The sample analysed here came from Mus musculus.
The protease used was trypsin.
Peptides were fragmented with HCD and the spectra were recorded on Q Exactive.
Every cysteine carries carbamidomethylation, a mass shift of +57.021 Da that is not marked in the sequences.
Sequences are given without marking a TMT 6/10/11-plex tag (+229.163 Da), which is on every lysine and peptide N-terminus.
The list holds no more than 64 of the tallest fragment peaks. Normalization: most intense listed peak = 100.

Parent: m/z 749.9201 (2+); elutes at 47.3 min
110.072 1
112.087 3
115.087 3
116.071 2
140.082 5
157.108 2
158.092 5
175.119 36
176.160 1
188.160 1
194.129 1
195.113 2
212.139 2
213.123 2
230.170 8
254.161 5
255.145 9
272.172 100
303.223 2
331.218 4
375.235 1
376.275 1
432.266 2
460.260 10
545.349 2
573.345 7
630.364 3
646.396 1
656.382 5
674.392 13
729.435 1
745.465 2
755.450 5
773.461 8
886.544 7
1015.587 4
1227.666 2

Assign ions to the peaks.
175.119 (y1+ +R), 272.172 (y2+ +P), 331.218 (b1+ +T), 460.260 (b2+ +E), 573.345 (b3+ +L), 674.392 (b4+ +T), 773.461 (b5+ +V), 886.544 (b6+ +L), 1015.587 (b7+ +E), 1227.666 (b9+ +PD), 157.108 (y1-H2O+), 158.092 (y1-NH3+), 254.161 (y2-H2O+), 255.145 (y2-NH3+), 656.382 (b4-H2O+), 755.450 (b5-H2O+), 303.223 (a1+), 432.266 (a2+), 545.349 (a3+), 646.396 (a4+), 745.465 (a5+), 112.087 (Imm-R-NH3), 230.170 (tag ion)

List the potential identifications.
TELTVLEPDPR (99%)

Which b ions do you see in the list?
b1, b2, b3, b4, b5, b6, b7 and b9.

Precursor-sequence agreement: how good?
Compared with the calculated m/z (749.9194), the error amounts to +1.0 ppm.

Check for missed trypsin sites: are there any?
It has none.

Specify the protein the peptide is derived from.
Hemicentin-2 (Hmcn2, A2AJ76), residues 5037 to 5047.